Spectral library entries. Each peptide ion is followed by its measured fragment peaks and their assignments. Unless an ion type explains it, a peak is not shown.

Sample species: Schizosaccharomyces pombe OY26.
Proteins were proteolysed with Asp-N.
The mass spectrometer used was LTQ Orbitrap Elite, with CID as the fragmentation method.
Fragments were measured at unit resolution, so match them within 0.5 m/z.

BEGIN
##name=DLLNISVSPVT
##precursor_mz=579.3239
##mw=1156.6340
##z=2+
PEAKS
316.16 ... 33.94 (y3)
403.24 ... 100.00 (y4)
456.24 ... 28.64 (b4)
589.35 ... 72.61 (y6)
755.42 ... 57.18 (b7)
END
How sure: confident

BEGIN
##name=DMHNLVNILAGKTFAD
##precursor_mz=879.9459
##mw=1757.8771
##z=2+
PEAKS
498.18 ... 21.53 (b4)
611.27 ... 52.93 (b5)
638.28 ... 52.10 (y6)
709.37 ... 51.61 (y7)
710.35 ... 65.14 (b6)
711.36 ... 23.18 (b6 isotope)
813.57 ... 51.27 (b15++ or y15-H2O++)
822.42 ... 70.65 (y8)
823.35 ... 39.01 (y8 isotope)
937.37 ... 85.89 (b8)
938.42 ... 42.16 (b8 isotope)
1033.53 ... 23.71 (b9-NH3)
1049.49 ... 52.34 (y10)
1050.45 ... 100.00 (b9)
1051.52 ... 54.59 (b9 isotope)
1121.49 ... 61.96 (b10)
1122.52 ... 35.01 (b10 isotope)
1148.58 ... 42.11 (y11)
1149.46 ... 24.15 (y11 isotope)
1375.66 ... 22.97 (y13)
END
How sure: confident